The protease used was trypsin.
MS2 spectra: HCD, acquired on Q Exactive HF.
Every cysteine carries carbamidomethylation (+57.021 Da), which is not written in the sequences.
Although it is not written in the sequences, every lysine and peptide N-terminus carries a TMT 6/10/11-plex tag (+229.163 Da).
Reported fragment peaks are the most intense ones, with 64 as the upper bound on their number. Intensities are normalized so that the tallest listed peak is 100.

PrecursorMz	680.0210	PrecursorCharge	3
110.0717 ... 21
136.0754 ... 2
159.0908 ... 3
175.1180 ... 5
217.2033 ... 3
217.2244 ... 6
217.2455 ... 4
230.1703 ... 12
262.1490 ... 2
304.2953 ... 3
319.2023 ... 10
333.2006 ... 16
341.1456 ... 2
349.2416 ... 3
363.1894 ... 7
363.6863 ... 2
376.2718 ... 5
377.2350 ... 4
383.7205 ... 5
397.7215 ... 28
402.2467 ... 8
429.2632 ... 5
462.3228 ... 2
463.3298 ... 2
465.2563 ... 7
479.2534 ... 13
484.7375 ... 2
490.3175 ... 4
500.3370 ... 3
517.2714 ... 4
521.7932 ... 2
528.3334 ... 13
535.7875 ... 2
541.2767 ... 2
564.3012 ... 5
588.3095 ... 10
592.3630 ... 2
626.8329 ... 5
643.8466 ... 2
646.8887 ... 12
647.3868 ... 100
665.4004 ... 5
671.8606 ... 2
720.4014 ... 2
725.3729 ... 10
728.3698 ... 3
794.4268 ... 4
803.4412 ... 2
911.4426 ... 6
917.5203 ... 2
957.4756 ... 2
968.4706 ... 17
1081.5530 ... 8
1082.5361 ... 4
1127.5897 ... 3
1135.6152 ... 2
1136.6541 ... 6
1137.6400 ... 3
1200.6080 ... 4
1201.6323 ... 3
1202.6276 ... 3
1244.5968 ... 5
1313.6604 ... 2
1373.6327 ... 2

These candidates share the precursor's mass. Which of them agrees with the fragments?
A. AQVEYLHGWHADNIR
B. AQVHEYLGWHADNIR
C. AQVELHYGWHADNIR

B
Matched b and y ion counts: 15 for A, 24 for B and 15 for C.

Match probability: 0.99
Fragment matches: [(110.0717, "imm(H)"), (136.0754, "imm(Y)"), (159.0908, "imm(W)"), (175.1180, "y_1"), (230.1703, "whole tag"), (333.2006, "b_4^2"), (363.1894, "y_6^2"), (397.7215, "b_5^2"), (402.2467, "y_3"), (429.2632, "b_2"), (479.2534, "b_6^2"), (484.7375, "y_8^2"), (500.3370, "a_3"), (517.2714, "y_4"), (528.3334, "b_3"), (535.7875, "b_7^2"), (541.2767, "y_9^2"), (564.3012, "b_8^2"), (588.3095, "y_5"), (647.3868, "b_4-18"), (665.4004, "b_4"), (725.3729, "y_6"), (794.4268, "b_5"), (911.4426, "y_7"), (968.4706, "y_8"), (1081.5530, "y_9"), (1127.5897, "b_8"), (1244.5968, "y_10"), (1313.6604, "b_9"), (1373.6327, "y_11")]